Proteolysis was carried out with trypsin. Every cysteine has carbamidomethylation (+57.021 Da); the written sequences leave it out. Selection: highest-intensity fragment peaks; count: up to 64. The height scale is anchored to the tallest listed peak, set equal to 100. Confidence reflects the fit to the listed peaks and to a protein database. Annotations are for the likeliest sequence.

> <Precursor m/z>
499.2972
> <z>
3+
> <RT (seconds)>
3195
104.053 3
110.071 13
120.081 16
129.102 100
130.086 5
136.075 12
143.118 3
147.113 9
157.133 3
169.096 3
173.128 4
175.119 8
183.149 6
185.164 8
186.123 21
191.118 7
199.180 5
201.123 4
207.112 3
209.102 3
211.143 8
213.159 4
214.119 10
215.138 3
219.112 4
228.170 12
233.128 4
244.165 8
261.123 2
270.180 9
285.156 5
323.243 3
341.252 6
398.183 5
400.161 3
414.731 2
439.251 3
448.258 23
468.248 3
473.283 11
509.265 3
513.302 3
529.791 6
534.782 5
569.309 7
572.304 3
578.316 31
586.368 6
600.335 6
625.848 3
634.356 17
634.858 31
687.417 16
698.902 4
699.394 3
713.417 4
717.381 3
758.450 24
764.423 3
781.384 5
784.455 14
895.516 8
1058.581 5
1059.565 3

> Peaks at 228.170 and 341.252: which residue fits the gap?
The spacing comes out at 113.082. That corresponds to leucine or isoleucine (L/I), residue mass 113.084.

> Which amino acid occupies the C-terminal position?
Arginine, written R.

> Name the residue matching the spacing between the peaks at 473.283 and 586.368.
The peaks are 113.085 apart, matching leucine or isoleucine (L/I) with residue mass 113.084.

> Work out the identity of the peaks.
y1 +R: 175.119
y4 +GIQ: 473.283
y5 +L: 586.368
y6 +T: 687.417
y7 +A: 758.450
y8 +H: 895.516
y8^2+: 448.258
y9 +Y: 1058.581
y9^2+: 529.791
y10^2+ +P: 578.316
y11^2+ +L: 634.858
y12^2+ +K: 698.902
b2 +VK: 228.170
b3 +L: 341.252
y8-18^2+: 439.251
y10-18^2+: 569.309
y11-18^2+: 625.848
b2-17: 211.143
b3-18: 323.243
int(HA): 209.102
int(TL): 215.138
int(PY-28): 233.128
int(PY): 261.123
int(PYH): 398.183
imm H: 110.071
imm Y: 136.075

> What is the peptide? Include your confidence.
VKLPYHATLGIQR
Est. probability: 99%
Other candidates: none

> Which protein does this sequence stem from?
Ectonucleotide pyrophosphatase/phosphodiesterase family member 7 (ENPP7, Q6UWV6, Homo sapiens), residues 105 to 117.

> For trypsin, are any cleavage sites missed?
1 left uncut: after K2.

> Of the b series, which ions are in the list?
b2 and b3.